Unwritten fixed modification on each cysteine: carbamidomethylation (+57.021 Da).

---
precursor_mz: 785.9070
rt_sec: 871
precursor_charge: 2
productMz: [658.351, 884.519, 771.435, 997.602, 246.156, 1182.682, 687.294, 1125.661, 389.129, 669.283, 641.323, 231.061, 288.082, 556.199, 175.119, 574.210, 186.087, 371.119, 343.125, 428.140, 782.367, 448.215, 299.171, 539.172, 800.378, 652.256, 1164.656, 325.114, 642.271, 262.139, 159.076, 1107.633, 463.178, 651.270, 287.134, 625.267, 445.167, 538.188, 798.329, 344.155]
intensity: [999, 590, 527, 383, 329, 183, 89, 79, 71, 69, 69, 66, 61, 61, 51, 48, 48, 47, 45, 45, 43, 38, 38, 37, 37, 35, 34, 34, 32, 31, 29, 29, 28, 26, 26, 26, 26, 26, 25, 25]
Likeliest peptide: DDGTGQLLLPLSDAR
Reliability: 99%
Modifications: none; Elemental formula: C66H111N19O25; Calculated monoisotopic mass: 1569.7999 Da; Matched intensity: 90%; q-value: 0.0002; Observed mass: 1569.799 Da; Residues whose order the peaks leave open: P10-L11, S12-D13
Matched peaks: y1+ 175.12, y2+ 246.16, y4+ 448.22, y6+ 658.35, y7+ 771.44, y8+ 884.52, y9+ 997.60, y10+ 1125.66, y11+ 1182.68, b2+ 231.06, b3+ 288.08, b4+ 389.13, b6+ 574.21, b7+ 687.29, b8+ 800.38, y3-NH3+ 344.16, y6-NH3+ 641.32, b4-H2O+ 371.12, b5-H2O+ 428.14, b6-H2O+ 556.20, b7-H2O+ 669.28, b8-H2O+ 782.37, int(GT) 159.08, int(GQ) 186.09, int(TGQ) 287.13, int(GQL) 299.17

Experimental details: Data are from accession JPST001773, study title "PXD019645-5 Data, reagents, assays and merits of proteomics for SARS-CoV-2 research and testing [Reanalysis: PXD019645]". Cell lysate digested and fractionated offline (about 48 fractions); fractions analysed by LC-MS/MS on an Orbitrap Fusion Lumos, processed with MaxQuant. The digest was prepared with trypsin. Instrument | Orbitrap Fusion Lumos.